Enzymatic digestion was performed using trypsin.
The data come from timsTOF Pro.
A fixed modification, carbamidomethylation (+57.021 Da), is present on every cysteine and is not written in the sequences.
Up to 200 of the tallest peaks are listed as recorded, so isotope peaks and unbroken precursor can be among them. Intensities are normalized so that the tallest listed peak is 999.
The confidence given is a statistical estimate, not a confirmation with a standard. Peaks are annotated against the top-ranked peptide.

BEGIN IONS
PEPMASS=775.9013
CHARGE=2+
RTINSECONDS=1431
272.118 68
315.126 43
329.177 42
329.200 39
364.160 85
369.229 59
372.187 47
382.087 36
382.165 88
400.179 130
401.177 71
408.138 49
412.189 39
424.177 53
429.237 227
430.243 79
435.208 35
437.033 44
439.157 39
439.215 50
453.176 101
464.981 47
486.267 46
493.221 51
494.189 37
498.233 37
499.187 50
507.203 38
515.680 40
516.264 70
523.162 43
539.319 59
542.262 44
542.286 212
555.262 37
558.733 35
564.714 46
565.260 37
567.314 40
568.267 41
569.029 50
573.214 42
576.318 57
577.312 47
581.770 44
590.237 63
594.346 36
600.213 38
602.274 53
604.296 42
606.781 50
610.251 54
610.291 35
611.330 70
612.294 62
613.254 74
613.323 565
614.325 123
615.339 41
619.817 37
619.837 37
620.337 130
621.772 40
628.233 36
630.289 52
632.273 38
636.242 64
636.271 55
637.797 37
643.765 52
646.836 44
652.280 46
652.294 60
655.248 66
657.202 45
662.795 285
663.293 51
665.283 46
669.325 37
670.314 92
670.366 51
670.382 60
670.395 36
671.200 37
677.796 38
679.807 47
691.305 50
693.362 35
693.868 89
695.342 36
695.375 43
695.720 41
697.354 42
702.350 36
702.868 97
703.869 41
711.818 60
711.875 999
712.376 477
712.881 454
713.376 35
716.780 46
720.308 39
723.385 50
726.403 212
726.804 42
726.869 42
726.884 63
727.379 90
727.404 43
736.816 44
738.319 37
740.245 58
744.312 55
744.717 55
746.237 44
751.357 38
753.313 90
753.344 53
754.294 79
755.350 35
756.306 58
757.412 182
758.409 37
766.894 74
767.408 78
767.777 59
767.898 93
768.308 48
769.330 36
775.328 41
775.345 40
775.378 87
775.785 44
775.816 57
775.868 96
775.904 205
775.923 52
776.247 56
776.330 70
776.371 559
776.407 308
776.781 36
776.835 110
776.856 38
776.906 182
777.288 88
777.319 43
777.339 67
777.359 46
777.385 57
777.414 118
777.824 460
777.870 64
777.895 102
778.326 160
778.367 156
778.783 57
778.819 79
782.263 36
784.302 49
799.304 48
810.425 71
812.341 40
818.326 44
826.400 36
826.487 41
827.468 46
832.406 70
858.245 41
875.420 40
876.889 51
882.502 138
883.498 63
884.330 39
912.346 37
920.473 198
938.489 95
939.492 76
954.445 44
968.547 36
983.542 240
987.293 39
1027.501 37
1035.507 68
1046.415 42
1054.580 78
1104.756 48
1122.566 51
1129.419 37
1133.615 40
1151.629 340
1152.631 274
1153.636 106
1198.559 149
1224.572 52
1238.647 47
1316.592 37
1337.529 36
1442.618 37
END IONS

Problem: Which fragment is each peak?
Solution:
y4	429.237
y6	613.323
y7	726.403
y9	882.502
y10	983.542
y11	1054.580
y12	1151.629
y12²⁺	576.318
y13²⁺	619.837
y15²⁺	711.875
b5	400.179
b7	568.267
b11	938.489
b13	1122.566
y12-H2O	1133.615
y12-H2O²⁺	567.314
y15-H2O²⁺	702.868
b5-H2O	382.165
b11-H2O	920.473
prec-H2O²⁺	766.894
prec²⁺	775.904
ATGV internal	329.177
y4 M+1	430.243
y6 M+1	614.325
y15²⁺ M+1	712.376
y15²⁺ M+2	712.881
y15²⁺ M+3	713.376
y9 M+1	883.498
b11 M+1	939.492
y12 M+1	1152.631
y12 M+2	1153.636

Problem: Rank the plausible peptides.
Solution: GAPSSPATGVLPSPQGK 0.99